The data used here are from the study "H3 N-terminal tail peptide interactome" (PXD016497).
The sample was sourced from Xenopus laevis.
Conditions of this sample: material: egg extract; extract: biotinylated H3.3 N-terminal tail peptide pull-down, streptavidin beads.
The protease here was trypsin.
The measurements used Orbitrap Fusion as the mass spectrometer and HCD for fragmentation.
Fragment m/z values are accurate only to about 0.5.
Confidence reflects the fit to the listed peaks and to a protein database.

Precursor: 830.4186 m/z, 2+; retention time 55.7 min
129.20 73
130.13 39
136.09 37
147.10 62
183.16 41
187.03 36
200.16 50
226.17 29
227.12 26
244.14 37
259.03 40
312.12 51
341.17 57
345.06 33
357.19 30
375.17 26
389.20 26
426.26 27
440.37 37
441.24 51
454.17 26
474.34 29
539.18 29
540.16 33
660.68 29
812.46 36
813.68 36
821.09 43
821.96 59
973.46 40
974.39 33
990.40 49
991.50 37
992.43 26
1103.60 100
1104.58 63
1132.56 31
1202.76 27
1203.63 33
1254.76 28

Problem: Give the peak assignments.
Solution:
- y1-H2O, 129.20
- y1, 147.10
- b2-NH3, 183.16
- b2, 200.16
- b3-NH3, 312.12
- y3, 345.06
- b4-NH3, 441.24
- y4, 474.34
- b5-H2O, 539.18
- b5-NH3, 540.16
- prec-H2O 2+, 821.09
- y8, 990.40
- y8 iso1, 991.50
- y9, 1103.60
- y9 iso1, 1104.58
- y10, 1202.76

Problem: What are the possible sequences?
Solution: QAEEVLQQEMEVVK
Probability: 99%

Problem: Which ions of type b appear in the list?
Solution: b2.

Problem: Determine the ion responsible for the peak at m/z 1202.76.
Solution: Peak m/z 1202.76 -> y10: the last 10 residues (VLQQEMEVVK), charge 1+.